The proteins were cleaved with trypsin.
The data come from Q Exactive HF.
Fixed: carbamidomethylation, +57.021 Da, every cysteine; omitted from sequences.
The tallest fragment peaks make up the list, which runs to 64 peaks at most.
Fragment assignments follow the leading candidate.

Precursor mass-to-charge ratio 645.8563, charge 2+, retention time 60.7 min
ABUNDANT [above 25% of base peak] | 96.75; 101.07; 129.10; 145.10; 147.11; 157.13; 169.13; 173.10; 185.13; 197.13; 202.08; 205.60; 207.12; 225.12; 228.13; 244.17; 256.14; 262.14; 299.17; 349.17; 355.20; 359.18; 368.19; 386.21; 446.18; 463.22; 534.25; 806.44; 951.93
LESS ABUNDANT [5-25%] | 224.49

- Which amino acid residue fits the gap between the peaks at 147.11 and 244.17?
  The spacing of 97.06 matches proline (P), whose residue mass is 97.05.

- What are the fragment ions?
  - 147.11: y1
- 244.17: y2
- 806.44: y7
- 185.13: b2
- 299.17: b3
- 386.21: b4
- 129.10: y1-18
- 355.20: y3-17
- 368.19: b4-18
- 157.13: a2
- 101.07: imm(Q)

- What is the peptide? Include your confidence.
  ALNSVSLSFQPK
Certainty: near certain, 99%

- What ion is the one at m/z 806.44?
  Assignment for m/z 806.44: y7, i.e. the last 7 residues (SLSFQPK), charge 1+.